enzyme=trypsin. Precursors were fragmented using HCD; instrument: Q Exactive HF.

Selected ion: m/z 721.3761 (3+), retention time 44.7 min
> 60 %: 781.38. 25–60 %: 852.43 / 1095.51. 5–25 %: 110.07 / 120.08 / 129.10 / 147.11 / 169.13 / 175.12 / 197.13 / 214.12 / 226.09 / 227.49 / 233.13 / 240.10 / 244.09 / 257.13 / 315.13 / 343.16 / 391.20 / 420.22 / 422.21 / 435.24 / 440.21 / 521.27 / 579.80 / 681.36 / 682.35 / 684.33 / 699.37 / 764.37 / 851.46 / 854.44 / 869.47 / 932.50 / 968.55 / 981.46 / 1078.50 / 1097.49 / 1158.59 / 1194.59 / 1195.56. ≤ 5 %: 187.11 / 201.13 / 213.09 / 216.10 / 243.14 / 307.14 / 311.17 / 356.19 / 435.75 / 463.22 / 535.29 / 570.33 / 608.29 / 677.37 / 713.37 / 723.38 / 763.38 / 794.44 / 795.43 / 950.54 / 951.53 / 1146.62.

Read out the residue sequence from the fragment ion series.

A precursor at m/z 721.3761 with charge 3+ means a neutral mass of 2161.106 Da.

The y ladder begins at 19.018 (water plus a proton) and is read from the C-terminus:
y1 175.12: +156.10 = R
y? 420.22: +245.10 = a gap (could be M + N, in either order)
y? 521.27: +101.05 = T
y? 684.33: +163.06 = Y
y? 781.38: +97.05 = P
y? 852.43: +71.05 = A
y? 981.46: +129.03 = E
y? 1095.51: +114.05 = N
y? 1194.59: +99.08 = V
Intact peptide (MH+) less the final y ion: 967.52 = residues left unassigned

b-ion ladder, read starting at the N-terminus, from a single proton (1.007):
b2 257.13: +256.12 = maybe Q + Q
b3 356.19: +99.06 = V
b5 570.33: +214.14 = a gap (could be L/I + T, in either order)
b6 699.37: +129.04 = E
b8 869.47: +170.10 = a gap (could be A + V, or G + L/I, in either order)
b9 968.55: +99.08 = V

That gives <gap 256.12>V<gap 214.14>E<gap 170.10>VVNEAPYT<gap 245.10>R; these steps do not settle the rest.

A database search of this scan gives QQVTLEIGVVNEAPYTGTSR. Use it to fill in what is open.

QQ weighs 256.117, for the gap of 256.12.
TL weighs 214.132, for the gap of 214.14.
IG weighs 170.106, for the gap of 170.10.
GTS weighs 245.101, for the gap of 245.10.
Whole peptide: calculated 2161.102 Da, measured 2161.106.

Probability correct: 0.99
Explained peaks: y1 = 175.12; internal VT = 201.13; internal VN = 214.12; internal NE-CO = 216.10; b2-NH3 = 240.10; internal NE = 244.09; b2 = 257.13; internal NEA = 315.13; internal VNE = 343.16; b3 = 356.19; y7++ = 391.20; y4 = 420.22; b4-NH3 = 440.21; y5 = 521.27; b5 = 570.33; b6-H2O = 681.36; b6-NH3 = 682.35; y6 = 684.33; b6 = 699.37; y14-H2O++ = 723.38; y7-H2O = 763.38; y7 = 781.38; b7-H2O = 794.44; b7-NH3 = 795.43; b8-H2O = 851.46; y8 = 852.43; b8 = 869.47; b9-H2O = 950.54; b9-NH3 = 951.53; b9 = 968.55; y9 = 981.46; y10-NH3 = 1078.50; y10 = 1095.51; y11 = 1194.59